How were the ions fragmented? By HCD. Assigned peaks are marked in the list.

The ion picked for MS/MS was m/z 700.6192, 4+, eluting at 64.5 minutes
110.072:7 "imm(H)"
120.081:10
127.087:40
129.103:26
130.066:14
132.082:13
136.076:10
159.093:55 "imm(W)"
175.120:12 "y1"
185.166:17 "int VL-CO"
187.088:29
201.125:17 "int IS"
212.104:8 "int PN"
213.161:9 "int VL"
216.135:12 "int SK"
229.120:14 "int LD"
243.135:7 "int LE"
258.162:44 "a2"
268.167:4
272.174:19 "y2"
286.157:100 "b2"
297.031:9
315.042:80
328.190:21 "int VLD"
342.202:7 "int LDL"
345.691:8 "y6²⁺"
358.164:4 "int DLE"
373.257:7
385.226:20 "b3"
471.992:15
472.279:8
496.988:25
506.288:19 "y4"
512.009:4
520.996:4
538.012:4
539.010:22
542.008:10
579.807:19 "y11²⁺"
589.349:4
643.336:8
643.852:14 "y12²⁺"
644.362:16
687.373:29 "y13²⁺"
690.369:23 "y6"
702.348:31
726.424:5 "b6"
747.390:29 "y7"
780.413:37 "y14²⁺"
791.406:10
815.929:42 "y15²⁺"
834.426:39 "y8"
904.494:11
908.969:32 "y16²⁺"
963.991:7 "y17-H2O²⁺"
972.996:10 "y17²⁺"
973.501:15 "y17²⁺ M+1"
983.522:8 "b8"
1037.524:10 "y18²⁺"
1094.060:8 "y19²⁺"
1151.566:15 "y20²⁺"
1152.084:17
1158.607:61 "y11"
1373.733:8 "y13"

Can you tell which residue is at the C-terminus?
It is arginine (R).

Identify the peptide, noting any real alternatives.
VWVLDLEQWAWSKPNISGPSPHPR (confidence 99%)

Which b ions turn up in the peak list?
b2, b3, b6 and b8.

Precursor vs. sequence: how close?
The calculated m/z comes out at 700.6146, for an error of +6.6 ppm.

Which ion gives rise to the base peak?
At m/z 286.157 the ion is b2, which denotes the first 2 residues (VW), charge 1+.

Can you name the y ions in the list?
y1, y2, y4, y6, y7, y8, y11, y12, y13, y14, y15, y16, y17, y18, y19 and y20.